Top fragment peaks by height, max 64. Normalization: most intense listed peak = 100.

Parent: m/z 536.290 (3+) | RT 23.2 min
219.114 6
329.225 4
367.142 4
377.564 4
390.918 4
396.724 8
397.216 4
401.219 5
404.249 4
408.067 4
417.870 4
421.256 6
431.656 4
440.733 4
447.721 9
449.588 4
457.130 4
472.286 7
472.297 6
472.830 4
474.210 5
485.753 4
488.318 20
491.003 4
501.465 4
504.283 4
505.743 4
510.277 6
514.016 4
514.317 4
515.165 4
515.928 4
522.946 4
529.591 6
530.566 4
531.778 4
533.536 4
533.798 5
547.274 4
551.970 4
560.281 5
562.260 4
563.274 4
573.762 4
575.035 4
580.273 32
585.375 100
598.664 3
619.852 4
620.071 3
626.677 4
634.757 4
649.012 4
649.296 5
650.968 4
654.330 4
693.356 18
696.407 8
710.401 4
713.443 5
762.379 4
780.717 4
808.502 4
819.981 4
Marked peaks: {"447.721": "b8²⁺", "488.318": "y4", "560.281": "b10²⁺", "562.260": "b5-H2O", "580.273": "b5", "585.375": "y5", "693.356": "b6", "696.407": "y6-NH3", "713.443": "y6", "762.379": "b7-H2O"}
Likeliest peptide: IHEAEISNQPLSRL, probability 0.90
PTMs: none
Matched intensity: 47%
Source protein: CUB and zona pellucida-like domain-containing protein 1 (Cuzd1, P70412)
Residues: 556-569
Precursor neutral mass: 1605.848 Da
Order not fixed by the main ion series: I1-E5, S7-N8, L11-L14

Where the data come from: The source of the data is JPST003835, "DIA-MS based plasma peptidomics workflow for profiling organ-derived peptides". This one is from Mus musculus. Conditions of this sample: material: pancreas; extract: endogenous peptide extract. Was there a digestion step? No, the peptides were measured without protease treatment. Acquisition was done on timsTOF HT.